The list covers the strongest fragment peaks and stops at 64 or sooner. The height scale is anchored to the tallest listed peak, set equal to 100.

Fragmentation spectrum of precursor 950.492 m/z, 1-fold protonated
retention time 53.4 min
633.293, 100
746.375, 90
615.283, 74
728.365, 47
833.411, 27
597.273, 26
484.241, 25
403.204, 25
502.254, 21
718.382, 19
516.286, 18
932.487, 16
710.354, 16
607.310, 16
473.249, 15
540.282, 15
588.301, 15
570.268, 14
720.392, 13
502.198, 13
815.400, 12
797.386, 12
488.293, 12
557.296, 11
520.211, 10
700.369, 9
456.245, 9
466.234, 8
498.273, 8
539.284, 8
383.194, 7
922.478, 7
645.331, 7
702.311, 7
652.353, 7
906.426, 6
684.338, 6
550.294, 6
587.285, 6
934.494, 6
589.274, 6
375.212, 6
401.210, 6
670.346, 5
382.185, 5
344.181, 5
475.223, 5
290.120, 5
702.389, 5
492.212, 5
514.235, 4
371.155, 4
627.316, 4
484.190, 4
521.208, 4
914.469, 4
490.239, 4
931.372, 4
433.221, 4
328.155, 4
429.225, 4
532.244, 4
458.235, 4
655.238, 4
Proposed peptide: TEIGTMISV
Est. probability: 0.99
Other candidates: none
PTMs: none; Matched intensity: 59%; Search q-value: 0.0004; Source protein: Protein PRRC2C (PRRC2C, Q9Y520); Taxon: Homo sapiens; Measured neutral mass: 949.485 Da; Order not shown by the fragments: T1-E2
Peak annotations:
633.293, 100 "b(6)"
746.375, 90 "b(7)"
615.283, 74 "b(6)-H2O"
728.365, 47 "b(7)-H2O"
833.411, 27 "b(8)"
597.273, 26 "?"
484.241, 25 "b(5)-H2O"
403.204, 25 "internal-IGTM"
502.254, 21 "b(5)"
718.382, 19 "a(7)"
516.286, 18 "?"
932.487, 16 "precursor-H2O"
710.354, 16 "?"
607.310, 16 "y(6)"
473.249, 15 "?"
540.282, 15 "?"
588.301, 15 "?"
570.268, 14 "?"
720.392, 13 "y(7)"
502.198, 13 "?"
815.400, 12 "b(8)-H2O"
797.386, 12 "?"
488.293, 12 "?"
557.296, 11 "?"
520.211, 10 "?"
700.369, 9 "?"
456.245, 9 "?"
466.234, 8 "?"
498.273, 8 "?"
539.284, 8 "?"
383.194, 7 "b(4)-H2O"
922.478, 7 "?"
645.331, 7 "?"
702.311, 7 "?"
652.353, 7 "?"
906.426, 6 "?"
684.338, 6 "?"
550.294, 6 "y(5)"
587.285, 6 "?"
934.494, 6 "?"
589.274, 6 "?"
375.212, 6 "?"
401.210, 6 "b(4)"
670.346, 5 "?"
382.185, 5 "?"
344.181, 5 "b(3)"
475.223, 5 "?"
290.120, 5 "internal-GTM"
702.389, 5 "y(7)-H2O"
492.212, 5 "?"
514.235, 4 "?"
371.155, 4 "?"
627.316, 4 "?"
484.190, 4 "?"
521.208, 4 "?"
914.469, 4 "?"
490.239, 4 "?"
931.372, 4 "?"
433.221, 4 "?"
328.155, 4 "?"
429.225, 4 "?"
532.244, 4 "?"
458.235, 4 "?"
655.238, 4 "?"

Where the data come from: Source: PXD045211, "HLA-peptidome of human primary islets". The sample is from Homo sapiens. Sample conditions: material: pancreatic islets; clinical group: non-diabetic donor; treatment: none (untreated); extract: HLA class I-bound peptides (W6/32 immunoprecipitation). Keep in mind that nobody digested this sample with a protease before measuring it. Which instrument? timsTOF SCP.